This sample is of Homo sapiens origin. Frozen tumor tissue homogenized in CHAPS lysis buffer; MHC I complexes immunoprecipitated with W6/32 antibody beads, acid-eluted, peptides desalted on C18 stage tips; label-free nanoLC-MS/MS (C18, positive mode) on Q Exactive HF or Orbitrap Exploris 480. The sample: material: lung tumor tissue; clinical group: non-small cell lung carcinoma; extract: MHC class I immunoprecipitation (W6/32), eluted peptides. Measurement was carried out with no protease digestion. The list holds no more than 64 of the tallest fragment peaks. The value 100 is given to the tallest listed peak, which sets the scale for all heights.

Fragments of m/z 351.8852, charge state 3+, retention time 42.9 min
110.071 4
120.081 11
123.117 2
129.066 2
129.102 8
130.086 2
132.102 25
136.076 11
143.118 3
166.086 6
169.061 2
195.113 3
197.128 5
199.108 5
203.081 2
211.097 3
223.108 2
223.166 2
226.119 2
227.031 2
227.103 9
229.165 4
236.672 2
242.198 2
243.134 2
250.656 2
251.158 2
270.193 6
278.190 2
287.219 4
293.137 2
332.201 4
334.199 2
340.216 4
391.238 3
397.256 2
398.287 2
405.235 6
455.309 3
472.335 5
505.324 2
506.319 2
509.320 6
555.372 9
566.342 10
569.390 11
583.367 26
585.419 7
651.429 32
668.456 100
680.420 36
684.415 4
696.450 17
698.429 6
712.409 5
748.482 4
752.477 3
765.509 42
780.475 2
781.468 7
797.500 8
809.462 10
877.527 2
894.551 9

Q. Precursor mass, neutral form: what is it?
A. 1052.634 Da, the result of (m/z minus 1.00728) times 3.

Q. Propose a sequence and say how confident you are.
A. RLKGQIPEI - 0.99

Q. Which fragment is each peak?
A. 132.102 -> y1 +I, 270.193 -> b2 +RL, 398.287 -> b3 +K, 455.309 -> b4 +G, 583.367 -> b5 +Q, 696.450 -> b6 +I, 397.256 -> b7++ +P, 243.134 -> y2-H2O, 566.342 -> b5-NH3, 340.216 -> b6-NH3++, 242.198 -> a2, 555.372 -> a5, 668.456 -> a6